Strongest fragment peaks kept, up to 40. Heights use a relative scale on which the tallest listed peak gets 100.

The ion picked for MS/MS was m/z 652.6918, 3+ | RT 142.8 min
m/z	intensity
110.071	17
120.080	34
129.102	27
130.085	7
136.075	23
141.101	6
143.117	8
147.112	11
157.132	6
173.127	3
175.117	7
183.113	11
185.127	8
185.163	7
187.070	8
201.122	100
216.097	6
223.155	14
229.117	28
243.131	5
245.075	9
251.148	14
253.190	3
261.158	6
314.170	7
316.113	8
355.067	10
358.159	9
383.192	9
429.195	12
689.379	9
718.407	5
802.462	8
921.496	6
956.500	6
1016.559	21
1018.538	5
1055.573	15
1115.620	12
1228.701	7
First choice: DLADELALVDVIEDK(cam)LK (25%) / DLADELALVDVIE(cam)DKLK (10%) / DLADELALVDVIED(cam)KLK (5%) / none of these (60%)
The peaks do not settle the modification site.
Neutral mass: 1955.054 Da
Matched peaks (best match): 201.122 a2 | 229.117 b2 | 129.102 y1-H2O | 1016.559 y8 | 1115.620 y9 | 429.195 internal LADE | 147.112 y1 | 358.159 internal DEL | 689.379 y5 | 316.113 internal ADE | 802.462 y6 | 130.085 y1-NH3 | 314.170 internal ELA | 1228.701 y10

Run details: The sample material stems from Homo sapiens. Sample details: strain: LN308 glioblastoma cell line; material: conditioned medium (secretome); medium: serum-free DMEM; extract: ethanol-precipitated proteins, tryptic digest. Digested with trypsin. Peptides were fragmented with HCD and the spectra were recorded on Q Exactive.